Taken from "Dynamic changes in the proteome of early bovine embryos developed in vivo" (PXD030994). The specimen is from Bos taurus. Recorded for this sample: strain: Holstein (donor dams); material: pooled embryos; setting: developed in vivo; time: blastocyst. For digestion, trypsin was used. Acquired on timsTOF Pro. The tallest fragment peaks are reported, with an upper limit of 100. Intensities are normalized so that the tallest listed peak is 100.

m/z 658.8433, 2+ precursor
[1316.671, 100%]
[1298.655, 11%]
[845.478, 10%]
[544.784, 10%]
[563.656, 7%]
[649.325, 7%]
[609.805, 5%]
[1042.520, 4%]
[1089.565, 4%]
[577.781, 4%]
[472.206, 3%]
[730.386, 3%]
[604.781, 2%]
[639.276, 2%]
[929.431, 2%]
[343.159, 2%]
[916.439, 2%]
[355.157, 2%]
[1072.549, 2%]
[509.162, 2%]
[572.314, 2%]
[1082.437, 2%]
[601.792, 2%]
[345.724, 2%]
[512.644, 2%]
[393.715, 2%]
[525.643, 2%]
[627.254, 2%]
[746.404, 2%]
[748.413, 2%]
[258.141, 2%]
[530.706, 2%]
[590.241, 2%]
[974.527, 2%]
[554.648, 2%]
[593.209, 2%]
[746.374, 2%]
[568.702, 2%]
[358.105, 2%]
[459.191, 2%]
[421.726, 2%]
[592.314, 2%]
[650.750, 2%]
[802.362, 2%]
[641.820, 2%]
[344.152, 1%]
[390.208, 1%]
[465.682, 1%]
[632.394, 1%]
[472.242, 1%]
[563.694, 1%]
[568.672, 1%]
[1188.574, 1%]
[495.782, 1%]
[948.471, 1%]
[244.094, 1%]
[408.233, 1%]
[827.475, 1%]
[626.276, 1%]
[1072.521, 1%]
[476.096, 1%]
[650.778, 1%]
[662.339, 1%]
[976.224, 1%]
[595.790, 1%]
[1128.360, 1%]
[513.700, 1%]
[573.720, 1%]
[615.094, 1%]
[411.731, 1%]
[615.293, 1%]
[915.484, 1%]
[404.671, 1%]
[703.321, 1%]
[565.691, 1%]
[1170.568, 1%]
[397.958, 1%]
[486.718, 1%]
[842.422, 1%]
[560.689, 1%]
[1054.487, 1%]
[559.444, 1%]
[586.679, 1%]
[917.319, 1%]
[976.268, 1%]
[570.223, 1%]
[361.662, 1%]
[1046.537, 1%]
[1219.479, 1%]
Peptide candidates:
* VENEVDRSIQK - 90%
Calculated mass: 1315.6732 Da | Mass error: -0.9 ppm | Share of listed intensity explained: 49% | Cleavages seen: 7 of 10 | Observed mass: 1315.672 Da
Fragment matches: 746.404 y6, 845.478 y7, 974.527 y8, 544.784 y9++, 343.159 b3, 472.206 b4, 929.431 b8, 1042.520 b9, 1170.568 b10, 258.141 y2-NH3, 827.475 y7-H2O, 1316.671 parent